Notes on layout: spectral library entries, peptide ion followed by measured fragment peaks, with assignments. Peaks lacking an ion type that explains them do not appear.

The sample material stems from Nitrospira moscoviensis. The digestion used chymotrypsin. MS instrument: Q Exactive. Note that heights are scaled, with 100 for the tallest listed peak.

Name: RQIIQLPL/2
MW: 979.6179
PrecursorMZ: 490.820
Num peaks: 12
70.07 46 P immonium
84.05 15 Q-NH3 immonium
86.10 100 L/I immonium
101.07 8 Q immonium
112.09 2 R-NH3 immonium
132.10 7 y1
229.16 42 y2
398.25 2 b3
511.34 5 b4
639.39 10 b5
724.48 14 a6
752.48 6 b6
Estimated confidence: 0.90